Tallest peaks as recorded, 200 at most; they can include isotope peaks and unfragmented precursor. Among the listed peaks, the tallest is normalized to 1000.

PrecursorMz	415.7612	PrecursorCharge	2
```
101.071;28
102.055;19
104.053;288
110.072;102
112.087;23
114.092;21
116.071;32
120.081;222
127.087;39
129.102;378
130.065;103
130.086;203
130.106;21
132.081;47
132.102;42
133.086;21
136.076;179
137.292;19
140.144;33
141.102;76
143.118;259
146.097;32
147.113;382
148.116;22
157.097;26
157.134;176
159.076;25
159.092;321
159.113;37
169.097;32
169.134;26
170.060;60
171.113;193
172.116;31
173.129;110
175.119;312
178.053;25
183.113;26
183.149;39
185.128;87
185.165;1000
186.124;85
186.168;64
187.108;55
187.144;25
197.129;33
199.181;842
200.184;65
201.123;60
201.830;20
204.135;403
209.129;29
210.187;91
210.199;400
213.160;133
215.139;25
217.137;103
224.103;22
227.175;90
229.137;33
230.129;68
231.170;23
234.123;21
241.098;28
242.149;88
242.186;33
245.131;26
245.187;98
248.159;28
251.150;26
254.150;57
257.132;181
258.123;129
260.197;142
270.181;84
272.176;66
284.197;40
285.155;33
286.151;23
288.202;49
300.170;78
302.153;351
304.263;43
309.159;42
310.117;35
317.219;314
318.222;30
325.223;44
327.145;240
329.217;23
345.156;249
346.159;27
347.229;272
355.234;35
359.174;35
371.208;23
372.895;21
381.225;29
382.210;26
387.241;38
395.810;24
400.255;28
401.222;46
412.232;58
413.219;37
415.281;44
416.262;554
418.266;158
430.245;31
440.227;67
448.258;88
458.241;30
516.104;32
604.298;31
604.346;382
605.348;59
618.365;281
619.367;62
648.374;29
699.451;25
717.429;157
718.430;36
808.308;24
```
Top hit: LVGLMIGK (prob. 98%)
Modifications: none; Calculated mass: 829.5095 Da; Error: -2.0 ppm; Matched intensity: 35%; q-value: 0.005; Precursor neutral mass: 829.508 Da; Order not fixed by the main ion series: none
Assignments: 147.113: y1, 204.135: y2, 317.219: y3, 448.258: y4, 618.365: y6, 717.429: y7, 213.160: b2, 270.181: b3, 129.102: y1-H2O, 130.086: y1-NH3, 186.124: y2-H2O, 187.108: y2-NH3, 430.245: y4-H2O, 185.165: a2, 242.186: a3, 302.153: GLM internal, 401.222: VGLM internal, 104.053: M immonium, 130.106: y1-H2O isotope, 148.116: y1 isotope, 186.168: a2 isotope, 318.222: y3 isotope, 619.367: y6 isotope, 718.430: y7 isotope

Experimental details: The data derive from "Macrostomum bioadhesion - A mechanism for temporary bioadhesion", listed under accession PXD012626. Source species: Macrostomum lignano. Sample conditions: strain: DV1. Protease used: trypsin. Spectra from Q Exactive, fragmentation method HCD.